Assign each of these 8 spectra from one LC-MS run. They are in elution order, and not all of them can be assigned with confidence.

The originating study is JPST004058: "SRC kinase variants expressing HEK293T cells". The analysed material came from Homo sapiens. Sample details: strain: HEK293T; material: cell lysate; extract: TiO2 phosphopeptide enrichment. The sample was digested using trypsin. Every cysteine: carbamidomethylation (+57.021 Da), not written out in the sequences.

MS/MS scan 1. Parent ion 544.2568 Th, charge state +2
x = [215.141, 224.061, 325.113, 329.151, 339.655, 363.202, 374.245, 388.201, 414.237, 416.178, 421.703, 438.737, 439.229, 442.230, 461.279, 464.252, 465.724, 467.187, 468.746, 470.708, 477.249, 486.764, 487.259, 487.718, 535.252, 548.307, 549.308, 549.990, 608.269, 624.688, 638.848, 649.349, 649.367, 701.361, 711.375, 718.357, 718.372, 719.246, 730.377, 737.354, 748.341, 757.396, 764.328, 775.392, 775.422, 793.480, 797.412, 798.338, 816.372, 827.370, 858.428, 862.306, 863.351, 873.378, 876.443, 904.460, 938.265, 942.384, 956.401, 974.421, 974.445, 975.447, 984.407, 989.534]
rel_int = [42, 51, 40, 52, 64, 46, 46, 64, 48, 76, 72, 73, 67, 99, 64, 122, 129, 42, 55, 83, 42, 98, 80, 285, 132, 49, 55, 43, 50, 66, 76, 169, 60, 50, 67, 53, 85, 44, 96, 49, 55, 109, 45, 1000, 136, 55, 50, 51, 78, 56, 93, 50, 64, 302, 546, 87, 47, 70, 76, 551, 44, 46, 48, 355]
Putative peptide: LTGS[+79.9663]TSSLNK
Confidence: high, 98%
Annotation: {"b2": 215.141, "y3": 374.245, "y8-H3PO4++": 388.201, "y9-H3PO4++": 438.737, "b5-H3PO4": 442.230, "y4": 461.279, "y9++": 487.718, "prec-H2O++": 535.252, "y5": 548.307, "y6": 649.349, "y7-H3PO4": 718.372, "y8-H3PO4": 775.392, "y7-H2O": 798.338, "y7": 816.372, "b8": 827.370, "y8": 873.378, "y9-H3PO4": 876.443, "y9-H2O": 956.401, "y9": 974.421}

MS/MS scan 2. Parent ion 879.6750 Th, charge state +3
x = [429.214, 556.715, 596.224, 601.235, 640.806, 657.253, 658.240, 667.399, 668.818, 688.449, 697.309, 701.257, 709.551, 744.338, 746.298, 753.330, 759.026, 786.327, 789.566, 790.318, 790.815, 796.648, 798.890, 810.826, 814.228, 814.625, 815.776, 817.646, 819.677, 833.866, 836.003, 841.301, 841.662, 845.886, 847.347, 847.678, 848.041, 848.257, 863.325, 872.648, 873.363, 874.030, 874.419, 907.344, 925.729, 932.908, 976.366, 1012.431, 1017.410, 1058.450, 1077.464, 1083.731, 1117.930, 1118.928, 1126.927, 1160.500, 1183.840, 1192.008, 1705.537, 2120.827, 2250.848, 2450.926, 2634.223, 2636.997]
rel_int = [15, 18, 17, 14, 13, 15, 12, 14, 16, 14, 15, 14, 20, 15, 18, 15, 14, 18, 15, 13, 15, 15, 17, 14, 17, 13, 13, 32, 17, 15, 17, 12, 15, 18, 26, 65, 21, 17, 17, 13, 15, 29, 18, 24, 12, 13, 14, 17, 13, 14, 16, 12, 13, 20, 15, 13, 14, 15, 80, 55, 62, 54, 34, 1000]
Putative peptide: DASEDS[+79.9663]AQSGSEGGSGHASAHYMYR
Confidence: very low, 25%
Other candidates: DASEDSAQS[+79.9663]GSEGGSGHASAHYMYR (very low, 20%)
Same sequence; the site is what is uncertain.
Annotation (top candidate): {"b7-H3PO4": 658.240, "y13++": 697.309, "y14-NH3++": 753.330, "y23+++": 817.646, "y16++": 833.866, "y21++": 1117.930, "y23": 2450.926, "prec": 2636.997}

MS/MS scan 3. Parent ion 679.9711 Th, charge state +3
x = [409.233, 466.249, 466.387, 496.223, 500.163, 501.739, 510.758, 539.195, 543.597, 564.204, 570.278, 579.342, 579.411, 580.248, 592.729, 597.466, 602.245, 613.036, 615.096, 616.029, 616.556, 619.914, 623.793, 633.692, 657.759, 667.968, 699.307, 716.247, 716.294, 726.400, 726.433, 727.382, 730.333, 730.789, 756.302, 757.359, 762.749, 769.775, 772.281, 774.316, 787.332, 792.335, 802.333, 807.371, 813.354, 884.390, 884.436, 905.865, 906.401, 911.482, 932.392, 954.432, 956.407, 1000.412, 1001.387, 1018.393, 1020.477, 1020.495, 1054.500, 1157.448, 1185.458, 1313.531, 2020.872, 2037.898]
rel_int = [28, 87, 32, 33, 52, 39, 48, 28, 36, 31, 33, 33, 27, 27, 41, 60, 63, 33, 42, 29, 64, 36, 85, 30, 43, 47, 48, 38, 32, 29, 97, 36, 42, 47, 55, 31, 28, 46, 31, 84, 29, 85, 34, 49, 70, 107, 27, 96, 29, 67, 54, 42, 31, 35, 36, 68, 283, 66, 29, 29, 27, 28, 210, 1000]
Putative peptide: KVVY[+79.9663]ENAY[+79.9663]GQFIGPHR
Confidence: high, 99%
Annotation: {"y3": 409.233, "y4": 466.249, "b8++": 564.204, "b4": 570.278, "y5": 579.342, "b9++": 592.729, "b5": 699.307, "y6": 726.400, "b6": 813.354, "b7": 884.390, "y14++": 905.865, "y8": 911.482, "b15++": 932.392, "prec": 2037.898}

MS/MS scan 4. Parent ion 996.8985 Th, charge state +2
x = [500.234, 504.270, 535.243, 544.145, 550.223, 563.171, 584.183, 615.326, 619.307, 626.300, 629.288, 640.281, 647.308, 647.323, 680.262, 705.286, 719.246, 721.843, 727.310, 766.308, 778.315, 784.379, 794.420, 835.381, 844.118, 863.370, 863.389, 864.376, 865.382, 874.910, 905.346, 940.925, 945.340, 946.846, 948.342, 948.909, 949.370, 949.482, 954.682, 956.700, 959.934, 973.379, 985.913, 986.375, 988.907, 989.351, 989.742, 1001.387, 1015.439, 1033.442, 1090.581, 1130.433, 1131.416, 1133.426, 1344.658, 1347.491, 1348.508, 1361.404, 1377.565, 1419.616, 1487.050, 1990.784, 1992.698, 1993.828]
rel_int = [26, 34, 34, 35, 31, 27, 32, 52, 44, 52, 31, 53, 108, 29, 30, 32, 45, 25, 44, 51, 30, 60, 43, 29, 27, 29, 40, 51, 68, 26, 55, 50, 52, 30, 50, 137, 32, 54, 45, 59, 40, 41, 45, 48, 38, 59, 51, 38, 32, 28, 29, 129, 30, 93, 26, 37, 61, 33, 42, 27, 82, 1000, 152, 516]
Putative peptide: IAFDAESEPNNSSGS[+79.9663]MEK
Confidence: very low, 20%
Other candidates: IAFDAESEPNNSS[+79.9663]GSMEK (very low, 20%); IAFDAESEPNNS[+79.9663]SGSMEK (very low, 20%)
Same sequence; the site is what is uncertain.
Annotation (top candidate): {"a6": 619.307, "b6-H2O": 629.288, "b6": 647.308, "a8": 835.381, "b8": 863.370, "y10": 1130.433, "y13-H3PO4": 1377.565, "b14": 1419.616}

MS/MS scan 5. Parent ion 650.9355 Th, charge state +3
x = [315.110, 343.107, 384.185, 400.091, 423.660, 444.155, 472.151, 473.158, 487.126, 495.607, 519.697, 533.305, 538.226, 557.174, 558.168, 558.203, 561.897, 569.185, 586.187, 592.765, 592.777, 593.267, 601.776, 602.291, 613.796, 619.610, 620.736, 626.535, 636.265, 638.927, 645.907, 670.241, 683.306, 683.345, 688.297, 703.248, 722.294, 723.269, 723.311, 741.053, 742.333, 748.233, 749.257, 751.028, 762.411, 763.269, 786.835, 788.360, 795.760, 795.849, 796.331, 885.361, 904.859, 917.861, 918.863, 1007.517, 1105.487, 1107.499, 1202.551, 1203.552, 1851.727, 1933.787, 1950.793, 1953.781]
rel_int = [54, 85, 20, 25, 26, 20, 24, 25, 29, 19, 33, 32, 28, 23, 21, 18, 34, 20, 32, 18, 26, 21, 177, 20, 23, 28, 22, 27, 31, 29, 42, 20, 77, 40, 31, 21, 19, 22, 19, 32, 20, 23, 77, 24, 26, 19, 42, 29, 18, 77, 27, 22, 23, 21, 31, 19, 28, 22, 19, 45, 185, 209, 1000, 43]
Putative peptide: VY[+79.9663]ENYPTY[+79.9663]DLTERK
Confidence: fairly high, 90%
Other candidates: VY[+79.9663]ENYPT[+79.9663]YDLTERK (very low, 10%)
Same sequence; the site is what is uncertain.
Annotation (top candidate): {"a2": 315.110, "b2": 343.107, "a3": 444.155, "b3": 472.151, "int(Y[+79.9663]EN)": 487.126, "y4": 533.305, "b4": 586.187, "y9-H2O++": 592.777, "y9-NH3++": 593.267, "y9++": 601.776, "y10++": 683.306, "b5": 749.257, "y12-H2O++": 795.849, "y12-NH3++": 796.331, "y13-NH3++": 917.861, "y8": 1105.487, "y9": 1202.551, "y13": 1851.727, "prec": 1950.793}

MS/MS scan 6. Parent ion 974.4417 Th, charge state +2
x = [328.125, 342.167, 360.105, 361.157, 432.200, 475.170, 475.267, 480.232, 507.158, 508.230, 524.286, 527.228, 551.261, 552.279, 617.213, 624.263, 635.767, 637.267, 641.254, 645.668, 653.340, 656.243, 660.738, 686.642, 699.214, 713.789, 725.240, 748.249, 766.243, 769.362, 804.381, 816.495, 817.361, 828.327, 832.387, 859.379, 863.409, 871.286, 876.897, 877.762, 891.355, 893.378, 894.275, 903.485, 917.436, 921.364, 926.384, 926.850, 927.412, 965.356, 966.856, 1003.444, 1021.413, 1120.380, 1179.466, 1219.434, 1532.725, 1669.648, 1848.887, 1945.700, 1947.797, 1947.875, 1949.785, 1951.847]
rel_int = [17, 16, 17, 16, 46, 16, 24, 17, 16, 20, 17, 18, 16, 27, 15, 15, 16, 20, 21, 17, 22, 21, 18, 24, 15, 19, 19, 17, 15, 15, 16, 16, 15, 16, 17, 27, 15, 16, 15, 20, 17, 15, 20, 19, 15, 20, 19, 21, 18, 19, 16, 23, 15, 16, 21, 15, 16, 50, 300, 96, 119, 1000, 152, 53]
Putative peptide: LENVSQLS[+79.9663]LDKS[+79.9663]PTEK
Confidence: very low, 25%
Other candidates: LENVS[+79.9663]QLSLDKS[+79.9663]PTEK (very low, 25%)
Same sequence; the site is what is uncertain.
Annotation (top candidate): {"y5": 641.254, "y6": 769.362, "y14-H3PO4++": 804.381, "prec": 1947.875}

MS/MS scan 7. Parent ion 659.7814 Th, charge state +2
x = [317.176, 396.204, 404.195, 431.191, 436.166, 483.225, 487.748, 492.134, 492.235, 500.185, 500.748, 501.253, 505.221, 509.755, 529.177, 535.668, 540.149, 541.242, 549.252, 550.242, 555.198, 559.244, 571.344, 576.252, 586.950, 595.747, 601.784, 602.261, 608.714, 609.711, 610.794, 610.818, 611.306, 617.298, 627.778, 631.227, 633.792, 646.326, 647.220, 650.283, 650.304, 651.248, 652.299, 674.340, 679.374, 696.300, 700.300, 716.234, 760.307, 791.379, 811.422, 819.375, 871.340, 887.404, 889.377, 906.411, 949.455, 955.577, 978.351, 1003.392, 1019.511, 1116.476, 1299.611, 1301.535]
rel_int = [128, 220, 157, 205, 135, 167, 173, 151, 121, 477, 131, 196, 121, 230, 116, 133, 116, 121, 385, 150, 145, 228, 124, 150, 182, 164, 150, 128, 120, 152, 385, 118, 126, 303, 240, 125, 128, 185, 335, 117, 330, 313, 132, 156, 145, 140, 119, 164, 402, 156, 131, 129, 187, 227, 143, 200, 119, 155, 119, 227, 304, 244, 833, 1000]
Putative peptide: AMLDQLM[+15.9949]GTS[+79.9663]R
Confidence: medium, 75%
Other candidates: AMLDQLM[+15.9949]GT[+79.9663]SR (very low, 20%)
Same sequence; the site is what is uncertain.
Annotation (top candidate): {"b4": 431.191, "y7-NH3++": 436.166, "y4": 500.185, "y9-H3PO4++": 509.755, "b5-H2O": 541.242, "y5-H3PO4": 549.252, "prec-H3PO4++": 610.794, "prec-CH4SO++": 627.778, "y5": 647.220, "y6": 760.307, "a7": 791.379, "b7": 819.375, "y7-NH3": 871.340, "y8": 1003.392, "y9": 1116.476}

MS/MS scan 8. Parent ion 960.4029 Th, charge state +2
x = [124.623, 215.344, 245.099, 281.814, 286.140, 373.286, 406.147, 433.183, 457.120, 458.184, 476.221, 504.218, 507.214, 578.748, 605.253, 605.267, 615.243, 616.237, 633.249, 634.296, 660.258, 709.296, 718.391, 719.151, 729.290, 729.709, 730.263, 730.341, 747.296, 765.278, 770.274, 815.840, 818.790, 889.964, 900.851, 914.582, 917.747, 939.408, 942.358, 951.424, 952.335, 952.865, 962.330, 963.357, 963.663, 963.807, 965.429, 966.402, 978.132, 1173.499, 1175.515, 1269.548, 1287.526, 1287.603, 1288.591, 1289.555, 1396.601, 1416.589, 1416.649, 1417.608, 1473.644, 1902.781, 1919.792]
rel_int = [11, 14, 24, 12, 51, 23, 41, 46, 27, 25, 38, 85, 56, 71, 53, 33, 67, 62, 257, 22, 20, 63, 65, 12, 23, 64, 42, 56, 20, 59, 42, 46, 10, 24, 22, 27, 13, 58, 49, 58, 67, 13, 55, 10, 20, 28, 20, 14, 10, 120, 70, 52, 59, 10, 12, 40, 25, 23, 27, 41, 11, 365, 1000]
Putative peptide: ASMDVENPDY[+79.9663]SEEILK
Confidence: fairly high, 90%
Annotation: {"y3": 373.286, "int(DVEN)": 458.184, "b5": 504.218, "y9-NH3++": 578.748, "a6": 605.253, "b6-H2O": 615.243, "b6": 633.249, "y6": 718.391, "b7-H2O": 729.290, "b7-NH3": 730.263, "b7": 747.296, "y13++": 815.840, "b9-NH3": 942.358, "y9": 1173.499, "y10-H2O": 1269.548, "y10": 1287.526, "y11": 1416.589, "prec": 1919.792}